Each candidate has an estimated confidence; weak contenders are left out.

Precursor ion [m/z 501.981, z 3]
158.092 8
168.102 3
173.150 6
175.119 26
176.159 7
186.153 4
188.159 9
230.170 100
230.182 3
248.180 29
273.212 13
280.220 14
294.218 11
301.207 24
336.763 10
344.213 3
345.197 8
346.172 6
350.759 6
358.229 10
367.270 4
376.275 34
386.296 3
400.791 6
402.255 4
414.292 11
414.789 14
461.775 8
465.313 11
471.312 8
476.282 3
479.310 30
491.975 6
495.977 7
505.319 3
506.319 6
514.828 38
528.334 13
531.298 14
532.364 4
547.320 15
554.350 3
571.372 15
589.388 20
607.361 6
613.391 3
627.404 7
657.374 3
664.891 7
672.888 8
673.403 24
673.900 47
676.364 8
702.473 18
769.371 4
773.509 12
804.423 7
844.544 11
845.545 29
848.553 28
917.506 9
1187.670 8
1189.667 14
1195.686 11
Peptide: (tmt)-K(tmt)LQEALTSR, near certain, 99%
Modified residues: a TMT 6/10/11-plex tag on the N-terminus and a TMT 6/10/11-plex tag on K1 | Molecular formula: C60[13C]8H120N16[15N]2O19 | Cleavages seen: 7 of 8 | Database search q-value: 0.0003 | Species: Homo sapiens | Residues the ladder does not order: T7-S8
Peak annotations:
y1-NH3: 158.09
y1: 175.12
cleaved tag: 230.17
b1++: 294.22
y3-NH3: 346.17
b2++: 350.76
b3++: 414.79
y4: 476.28
b4++: 479.31
precursor-H2O+++: 495.98
b5-NH3++: 506.32
b5++: 514.83
y5: 547.32
b6++: 571.37
y6: 676.36
y7: 804.42
y8: 917.51

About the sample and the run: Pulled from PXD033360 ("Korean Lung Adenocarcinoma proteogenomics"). The sample under study is from Homo sapiens. Experimental condition: material: lung tissue; clinical group: never-smoker lung adenocarcinoma without EGFR or ALK alteration; extract: tryptic peptides, high-pH reversed-phase fraction, global proteome; fraction: 19. The digesting enzyme was trypsin. Precursors were fragmented using HCD; instrument: Q Exactive.